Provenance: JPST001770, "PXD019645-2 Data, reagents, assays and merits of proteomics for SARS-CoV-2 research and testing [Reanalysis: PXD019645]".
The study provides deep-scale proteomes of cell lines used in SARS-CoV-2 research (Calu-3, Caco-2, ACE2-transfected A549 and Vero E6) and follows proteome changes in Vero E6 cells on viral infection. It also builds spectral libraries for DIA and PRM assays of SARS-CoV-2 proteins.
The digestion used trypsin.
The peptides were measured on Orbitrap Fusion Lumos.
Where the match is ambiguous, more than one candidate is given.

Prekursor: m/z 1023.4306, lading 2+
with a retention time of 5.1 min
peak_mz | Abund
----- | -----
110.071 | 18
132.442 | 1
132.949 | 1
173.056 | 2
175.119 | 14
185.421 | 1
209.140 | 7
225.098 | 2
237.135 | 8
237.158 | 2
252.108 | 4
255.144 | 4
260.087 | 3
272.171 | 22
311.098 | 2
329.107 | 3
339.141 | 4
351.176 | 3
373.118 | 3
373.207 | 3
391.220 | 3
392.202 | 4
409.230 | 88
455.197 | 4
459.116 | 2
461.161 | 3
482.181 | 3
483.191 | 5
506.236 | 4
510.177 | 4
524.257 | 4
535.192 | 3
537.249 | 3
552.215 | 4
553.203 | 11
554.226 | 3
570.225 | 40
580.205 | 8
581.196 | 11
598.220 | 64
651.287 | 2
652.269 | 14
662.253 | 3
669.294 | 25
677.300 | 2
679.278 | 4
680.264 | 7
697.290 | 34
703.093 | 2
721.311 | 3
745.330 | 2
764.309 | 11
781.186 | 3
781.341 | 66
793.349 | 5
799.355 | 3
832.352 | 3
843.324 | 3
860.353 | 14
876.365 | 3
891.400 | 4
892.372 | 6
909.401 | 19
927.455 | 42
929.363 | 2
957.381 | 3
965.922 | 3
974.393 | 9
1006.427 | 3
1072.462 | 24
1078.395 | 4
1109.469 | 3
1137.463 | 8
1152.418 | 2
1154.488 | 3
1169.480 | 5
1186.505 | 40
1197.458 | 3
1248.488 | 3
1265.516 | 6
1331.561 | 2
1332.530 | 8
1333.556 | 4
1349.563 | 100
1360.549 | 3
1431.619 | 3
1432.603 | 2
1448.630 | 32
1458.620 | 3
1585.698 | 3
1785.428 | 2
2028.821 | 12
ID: DGSSNHVYNYQPC(cam)DHPR, 0.99
Elemental formula: C85H120N28O30S
Share of listed intensity explained: 81%
Bonds covered: 14 of 16
Residues the ladder does not order: S4-N5, P12-C13
Peak assignments: 110.07 (imm. H); 173.06 (b2); 175.12 (y1); 209.14 (int(HV-CO)); 237.14 (int(HV)); 252.11 (int(NH)); 255.14 (y2-NH3); 260.09 (b3); 272.17 (y2); 329.11 (b4-H2O); 339.14 (int(SNH)); 351.18 (int(NHV)); 373.12 (int(PC(cam)D)); 391.22 (y3-H2O); 392.20 (y3-NH3); 409.23 (y3); 461.16 (b5); 510.18 (int(PC(cam)DH)); 524.26 (y4); 570.23 (a6); 580.21 (b6-H2O); 581.20 (b6-NH3); 598.22 (b6); 669.29 (a7); 679.28 (b7-H2O); 680.26 (b7-NH3); 697.29 (b7); 764.31 (y6-NH3); 781.34 (y6); 793.35 (y12(2+)); 832.35 (a8); 843.32 (b8-NH3); 860.35 (b8); 892.37 (y7-NH3); 909.40 (y7); 965.92 (y16(2+)); 974.39 (b9); 1072.46 (y8); 1109.47 (a10); 1137.46 (b10); 1169.48 (y9-NH3); 1186.51 (y9); 1248.49 (b11-NH3); 1265.52 (b11); 1331.56 (y10-H2O); 1332.53 (y10-NH3); 1349.56 (y10); 1431.62 (y11-NH3); 1448.63 (y11); 1585.70 (y12)